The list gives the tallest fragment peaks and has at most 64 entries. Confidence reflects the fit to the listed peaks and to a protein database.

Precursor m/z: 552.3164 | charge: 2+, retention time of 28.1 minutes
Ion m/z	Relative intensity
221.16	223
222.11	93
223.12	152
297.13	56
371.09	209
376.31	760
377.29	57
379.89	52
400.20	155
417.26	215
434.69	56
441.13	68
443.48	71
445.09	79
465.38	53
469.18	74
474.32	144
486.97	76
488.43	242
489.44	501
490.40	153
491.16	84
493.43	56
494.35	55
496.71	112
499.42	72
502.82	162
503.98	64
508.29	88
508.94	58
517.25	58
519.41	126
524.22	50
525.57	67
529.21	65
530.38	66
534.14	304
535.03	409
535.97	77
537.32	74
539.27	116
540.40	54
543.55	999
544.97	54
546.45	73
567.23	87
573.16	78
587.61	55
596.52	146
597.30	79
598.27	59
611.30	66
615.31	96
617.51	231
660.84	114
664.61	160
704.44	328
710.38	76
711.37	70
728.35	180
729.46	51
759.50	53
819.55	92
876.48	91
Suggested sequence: VGAGDSQLK(tmt)
Probability: 99%
Close rivals: none
Formula: C44[13C]4H83N12[15N]O16 | Monoisotopic mass: 1102.6185 Da | Precursor error: -0.3 ppm | Bond coverage: 8 of 8 | Protein match: DNA mismatch repair protein Msh2 (MSH2, P43246) | Residues: 712-720 | Taxon: Homo sapiens | Neutral mass: 1102.618 Da
Matched peaks:
ion	m/z
prec-H2O^2	543.55
y1	376.31
y2	489.44
y4	704.44
y3	617.51
b8	728.35
y8^2	502.82
b5	400.20
y2 M+1	490.40
y7^2	474.32
b7	615.31
y5	819.55
y6	876.48
b8-H2O	710.38
b6-H2O	469.18
y1 M+1	377.29
b8 M+1	729.46

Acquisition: The sample was prepared from Homo sapiens. Recorded for this sample: strain: SH-SY5Y; material: cell lysate; extract: streptavidin enrichment of probe-labelled proteins. Protease: trypsin. Instrument = Orbitrap Fusion Lumos; fragmentation = CID. Fragment masses are of low resolution, good to about 0.5 m/z.